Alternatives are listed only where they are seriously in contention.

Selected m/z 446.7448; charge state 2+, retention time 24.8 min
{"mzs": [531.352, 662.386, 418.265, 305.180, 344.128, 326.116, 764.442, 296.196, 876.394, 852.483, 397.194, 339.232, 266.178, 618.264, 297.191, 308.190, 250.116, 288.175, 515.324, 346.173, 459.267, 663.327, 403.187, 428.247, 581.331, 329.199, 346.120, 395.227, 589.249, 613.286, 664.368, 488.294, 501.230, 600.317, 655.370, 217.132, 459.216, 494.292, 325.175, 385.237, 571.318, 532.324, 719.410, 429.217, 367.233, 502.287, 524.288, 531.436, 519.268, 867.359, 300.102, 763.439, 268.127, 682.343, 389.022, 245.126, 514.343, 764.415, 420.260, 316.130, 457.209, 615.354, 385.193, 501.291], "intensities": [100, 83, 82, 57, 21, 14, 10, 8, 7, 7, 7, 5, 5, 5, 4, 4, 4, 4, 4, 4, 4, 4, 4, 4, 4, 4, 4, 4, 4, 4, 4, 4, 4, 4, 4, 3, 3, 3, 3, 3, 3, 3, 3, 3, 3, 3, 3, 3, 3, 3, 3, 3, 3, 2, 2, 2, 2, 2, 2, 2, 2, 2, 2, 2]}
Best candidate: ETMLISAK [99%]
Molecular formula: C38H69N9O13S
Precursor mass error: +1.7 ppm
Matched intensity: 61%
Backbone bonds with an ion: 5 of 7
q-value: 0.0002
Protein's organism: Caulobacter vibrioides
Measured neutral mass: 891.475 Da
Order taken from the database: S6-K8
Explained peaks: 266.178 y(5)²⁺, 305.180 y(3), 344.128 b(3)-H2O, 418.265 y(4), 457.209 b(4)-H2O, 531.352 y(5), 662.386 y(6), 763.439 y(7)

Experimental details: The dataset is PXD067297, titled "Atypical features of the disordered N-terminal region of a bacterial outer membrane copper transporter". The specimen is from Caulobacter vibrioides NA1000. Conditions of this sample: strain: NA1000; medium: PYE. enzyme=trypsin. The spectra were recorded on timsTOF Pro.